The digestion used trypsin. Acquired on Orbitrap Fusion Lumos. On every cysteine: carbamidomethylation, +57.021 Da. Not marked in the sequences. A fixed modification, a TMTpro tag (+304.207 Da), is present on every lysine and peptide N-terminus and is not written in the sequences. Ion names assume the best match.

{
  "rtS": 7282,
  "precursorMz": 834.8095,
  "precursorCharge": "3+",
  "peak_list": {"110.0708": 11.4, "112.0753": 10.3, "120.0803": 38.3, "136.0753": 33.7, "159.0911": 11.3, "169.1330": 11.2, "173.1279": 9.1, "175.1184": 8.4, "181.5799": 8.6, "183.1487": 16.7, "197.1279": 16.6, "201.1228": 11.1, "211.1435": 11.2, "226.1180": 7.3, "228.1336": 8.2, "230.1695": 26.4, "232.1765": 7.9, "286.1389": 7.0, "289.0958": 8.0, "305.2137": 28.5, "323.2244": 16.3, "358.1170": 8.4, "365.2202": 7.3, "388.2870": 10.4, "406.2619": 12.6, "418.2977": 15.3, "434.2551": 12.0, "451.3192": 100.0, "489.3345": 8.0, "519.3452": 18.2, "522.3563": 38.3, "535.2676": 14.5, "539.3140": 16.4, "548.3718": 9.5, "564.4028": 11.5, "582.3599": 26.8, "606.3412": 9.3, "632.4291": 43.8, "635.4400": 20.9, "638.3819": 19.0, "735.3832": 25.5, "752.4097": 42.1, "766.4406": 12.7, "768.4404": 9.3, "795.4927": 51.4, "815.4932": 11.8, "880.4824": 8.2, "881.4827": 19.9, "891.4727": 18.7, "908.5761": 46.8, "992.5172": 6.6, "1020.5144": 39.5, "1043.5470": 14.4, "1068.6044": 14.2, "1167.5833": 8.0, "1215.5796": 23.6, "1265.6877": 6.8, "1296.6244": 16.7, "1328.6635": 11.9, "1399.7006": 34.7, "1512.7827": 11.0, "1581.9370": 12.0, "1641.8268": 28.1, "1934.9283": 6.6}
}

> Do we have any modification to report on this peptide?
None to report.

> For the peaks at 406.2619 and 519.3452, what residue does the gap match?
The separation is 113.0833, consistent with leucine or isoleucine (L/I) at residue mass 113.0841.

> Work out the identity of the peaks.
[(136.0753, "imm Y"), (305.2137, "intact tag"), (406.2619, "b1"), (451.3192, "y1"), (519.3452, "b2"), (522.3563, "y2"), (632.4291, "b3"), (635.4400, "y3"), (795.4927, "b4"), (908.5761, "b5"), (1068.6044, "b6"), (1265.6877, "b8-H2O")]

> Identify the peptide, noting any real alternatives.
TLLYLCQSLEDVQLAK
Certainty: 0.99

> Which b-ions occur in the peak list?
b1, b2, b3, b4, b5 and b6.

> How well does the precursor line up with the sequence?
That is an error of +0.3 ppm, since the calculated m/z is 834.8093.

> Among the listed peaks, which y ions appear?
y1, y2 and y3.

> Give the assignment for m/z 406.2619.
m/z 406.2619 is identified as b1, representing the first residue (T), charge 1+.